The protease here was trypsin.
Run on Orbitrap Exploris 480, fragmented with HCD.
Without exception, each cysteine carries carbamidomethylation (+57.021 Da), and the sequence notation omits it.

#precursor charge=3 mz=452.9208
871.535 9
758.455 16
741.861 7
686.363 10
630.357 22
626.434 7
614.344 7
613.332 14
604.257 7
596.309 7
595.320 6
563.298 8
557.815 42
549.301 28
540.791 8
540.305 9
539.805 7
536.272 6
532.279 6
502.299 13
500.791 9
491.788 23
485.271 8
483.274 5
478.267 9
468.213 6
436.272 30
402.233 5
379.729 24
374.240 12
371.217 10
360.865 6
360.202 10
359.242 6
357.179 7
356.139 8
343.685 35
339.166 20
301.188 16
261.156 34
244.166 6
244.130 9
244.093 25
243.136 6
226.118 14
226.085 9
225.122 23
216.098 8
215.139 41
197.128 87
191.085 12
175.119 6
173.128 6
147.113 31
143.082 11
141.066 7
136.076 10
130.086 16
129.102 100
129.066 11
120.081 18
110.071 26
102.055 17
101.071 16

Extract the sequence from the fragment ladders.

The precursor at m/z 452.9208, charge 3+, has a neutral mass of 1355.741 Da.

The y ladder begins at 19.018 (water plus a proton) and is read from the C-terminus:
y1 147.113: +128.095 = K
y2 261.156: +114.043 = N
y3 374.240: +113.084 = L/I
y4 502.299: +128.059 = Q
y5 630.357: +128.058 = Q
y6 758.455: +128.098 = K
y7 871.535: +113.080 = L/I
What is left from the last y ion to MH+: 485.21 = a gap (residues unknown)

b series, read from the N-terminus, beginning at a proton (1.007):
b2 243.136: +242.129 = a gap consistent with E + L/I, or K + N
b3 357.179: +114.043 = N

Between the cleavages of b 357.179 and y 871.535, by the precursor mass: 129.04 = E

Putting the steps together: (242.129 Da)NELKQQLNK. This is not a full sequence. Each L may be isoleucine.

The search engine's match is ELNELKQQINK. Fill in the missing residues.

242.129 Da is EL, whose residues add up to 242.127.
The peptide's calculated mass is 1355.741 Da.

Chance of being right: 99%
Annotated peaks:
y1: 147.113
y2: 261.156
y3: 374.240
y4: 502.299
y5: 630.357
y6: 758.455
y6 2+: 379.729
y7: 871.535
y7 2+: 436.272
y8 2+: 500.791
y9 2+: 557.815
b2: 243.136
b3: 357.179
y1-H2O: 129.102
y1-NH3: 130.086
y2-NH3: 244.130
y4-NH3: 485.271
y5-NH3: 613.332
y6-NH3 2+: 371.217
y8-H2O 2+: 491.788
y9-NH3 2+: 549.301
b2-H2O: 225.122
b3-H2O: 339.166
b4-H2O: 468.213
a1: 102.055
a2: 215.139
int(NE-CO): 216.098
int(NE-H2O): 226.085
int(NE): 244.093
imm. Q: 101.071